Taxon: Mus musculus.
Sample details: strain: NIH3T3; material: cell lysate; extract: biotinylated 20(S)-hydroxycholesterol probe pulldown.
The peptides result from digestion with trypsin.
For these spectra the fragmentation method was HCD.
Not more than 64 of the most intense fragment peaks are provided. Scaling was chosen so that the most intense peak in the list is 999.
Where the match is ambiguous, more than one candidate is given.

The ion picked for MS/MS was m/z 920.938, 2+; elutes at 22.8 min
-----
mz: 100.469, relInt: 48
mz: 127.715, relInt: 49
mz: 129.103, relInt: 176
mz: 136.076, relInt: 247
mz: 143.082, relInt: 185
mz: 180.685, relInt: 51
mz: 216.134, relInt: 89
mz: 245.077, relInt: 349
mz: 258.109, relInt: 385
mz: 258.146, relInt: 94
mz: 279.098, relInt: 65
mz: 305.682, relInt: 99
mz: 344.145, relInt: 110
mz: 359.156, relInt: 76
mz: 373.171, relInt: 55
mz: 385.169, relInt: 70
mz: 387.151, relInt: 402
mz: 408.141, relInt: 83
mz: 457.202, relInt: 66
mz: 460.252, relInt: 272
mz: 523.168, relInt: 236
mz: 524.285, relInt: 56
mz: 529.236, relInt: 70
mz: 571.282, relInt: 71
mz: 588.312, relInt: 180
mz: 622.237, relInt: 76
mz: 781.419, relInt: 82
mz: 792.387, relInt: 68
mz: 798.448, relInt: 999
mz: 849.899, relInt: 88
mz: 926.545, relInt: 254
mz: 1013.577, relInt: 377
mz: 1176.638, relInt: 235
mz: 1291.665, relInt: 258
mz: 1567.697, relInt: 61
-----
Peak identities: 798.45 is y7, 387.15 is b3, 258.11 is b2, 1013.58 is y9, 245.08 is DE internal, 460.25 is y4, 1291.67 is y11, 926.55 is y8, 136.08 is Imm-Y, 523.17 is DEYD internal, 1176.64 is y10, 143.08 is b1, 588.31 is y5, 129.10 is y1-H2O, 258.15 is y2-NH3, 216.13 is SK internal, 849.90 is y14^2, 408.14 is DEY internal, 781.42 is y7-NH3, 359.16 is a3, 571.28 is y5-NH3, 792.39 is y13^2, 279.10 is YD internal, 524.29 is PIQGQ internal
Peptide matches:
1. [Carbamyl]-VDEYDYSKPIQGQQK (confidence 0.85)
Modified residues: carbamylation on the N-terminus
Elemental formula: C80H121N21O29
Calculated mass: 1839.8639 Da
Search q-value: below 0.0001
Protein match: Succinate dehydrogenase [ubiquinone] flavoprotein subunit, mitochondrial (Sdha, Q8K2B3)
Position in protein: 601-615
Species: Mus musculus
Order not shown by the fragments: P9-I10, G12-K15